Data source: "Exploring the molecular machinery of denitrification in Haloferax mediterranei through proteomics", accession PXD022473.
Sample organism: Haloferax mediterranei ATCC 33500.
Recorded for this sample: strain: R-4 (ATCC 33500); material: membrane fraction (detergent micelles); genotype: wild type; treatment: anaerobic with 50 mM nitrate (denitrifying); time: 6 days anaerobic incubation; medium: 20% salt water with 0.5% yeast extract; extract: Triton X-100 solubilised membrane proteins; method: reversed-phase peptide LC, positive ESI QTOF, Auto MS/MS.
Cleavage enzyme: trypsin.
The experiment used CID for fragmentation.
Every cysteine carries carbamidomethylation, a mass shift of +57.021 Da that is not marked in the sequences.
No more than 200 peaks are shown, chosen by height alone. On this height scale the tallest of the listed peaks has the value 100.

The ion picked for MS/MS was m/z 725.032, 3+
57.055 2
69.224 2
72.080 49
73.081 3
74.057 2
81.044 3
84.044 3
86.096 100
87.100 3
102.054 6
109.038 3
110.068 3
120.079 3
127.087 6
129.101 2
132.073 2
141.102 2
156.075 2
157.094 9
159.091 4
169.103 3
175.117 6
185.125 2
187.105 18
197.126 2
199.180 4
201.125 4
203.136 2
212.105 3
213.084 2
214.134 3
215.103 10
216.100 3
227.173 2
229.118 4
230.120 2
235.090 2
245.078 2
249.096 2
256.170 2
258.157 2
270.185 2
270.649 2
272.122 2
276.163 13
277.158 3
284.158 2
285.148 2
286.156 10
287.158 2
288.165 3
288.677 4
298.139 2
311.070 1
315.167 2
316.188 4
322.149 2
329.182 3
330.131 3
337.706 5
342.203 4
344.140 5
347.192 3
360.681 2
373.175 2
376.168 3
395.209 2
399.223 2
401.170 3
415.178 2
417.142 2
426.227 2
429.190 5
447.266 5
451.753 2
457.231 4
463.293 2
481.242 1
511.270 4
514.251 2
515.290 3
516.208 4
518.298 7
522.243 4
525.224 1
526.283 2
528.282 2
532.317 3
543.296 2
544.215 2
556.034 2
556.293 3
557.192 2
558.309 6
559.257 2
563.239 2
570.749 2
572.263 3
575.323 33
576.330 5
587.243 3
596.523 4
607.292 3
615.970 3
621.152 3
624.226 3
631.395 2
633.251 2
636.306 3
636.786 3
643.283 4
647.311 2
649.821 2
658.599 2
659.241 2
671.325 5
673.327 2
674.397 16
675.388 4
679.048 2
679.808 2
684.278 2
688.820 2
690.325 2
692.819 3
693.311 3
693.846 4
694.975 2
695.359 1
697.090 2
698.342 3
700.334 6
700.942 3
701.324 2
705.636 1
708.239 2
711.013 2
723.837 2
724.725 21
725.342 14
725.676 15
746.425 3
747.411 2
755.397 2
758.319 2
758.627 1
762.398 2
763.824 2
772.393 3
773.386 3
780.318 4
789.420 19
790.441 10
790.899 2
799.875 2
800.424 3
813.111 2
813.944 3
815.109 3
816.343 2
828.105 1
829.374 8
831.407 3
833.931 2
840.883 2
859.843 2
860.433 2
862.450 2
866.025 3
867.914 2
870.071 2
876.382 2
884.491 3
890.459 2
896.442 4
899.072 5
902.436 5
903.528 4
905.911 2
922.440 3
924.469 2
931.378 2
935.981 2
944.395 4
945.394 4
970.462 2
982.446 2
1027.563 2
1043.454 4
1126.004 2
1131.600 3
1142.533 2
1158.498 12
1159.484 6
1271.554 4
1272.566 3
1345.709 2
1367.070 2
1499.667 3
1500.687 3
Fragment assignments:
86.096 → immonium L/I
72.080 → immonium V
575.323 → y5
789.420 → y7
674.397 → y6
276.163 → y2
1158.498 → b10
215.103 → internal DV
286.156 → b2
829.374 → b7
518.298 → y4
175.117 → y1
102.054 → immonium E
700.334 → b6
558.309 → y5-NH3
576.330 → y5+i
447.266 → y3
337.706 → y6^2
229.118 → internal DL
1043.454 → b9
159.091 → immonium W
199.180 → internal LL-CO
457.231 → internal LEDV
1271.554 → b11
342.203 → internal DLL
516.208 → b4
945.394 → b8+i
944.395 → b8
884.491 → y8-H2O
772.393 → y7-NH3
329.182 → y6-NH3^2
87.100 → immonium L/I+i
84.044 → immonium E-H2O
587.243 → b5
288.165 → y5^2
1272.566 → b11+i
1499.667 → b13
258.157 → a2
415.178 → internal DDAL
451.753 → y8^2
287.158 → b2+i
395.209 → y7^2
227.173 → internal LL
245.078 → internal ED
272.122 → internal DVG
Leading candidate: VWDDALEDVDLLDVGAK[Carbamyl]TR
Est. probability: 0.90
Molecular formula: C94H149N25O34
Backbone bonds with an ion: 16 of 18
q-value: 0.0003
Protein match: Electron transfer flavoprotein beta subunit (etfB, I3R1C0)
Residues: 84-102
Residues whose order the peaks leave open: V1-W2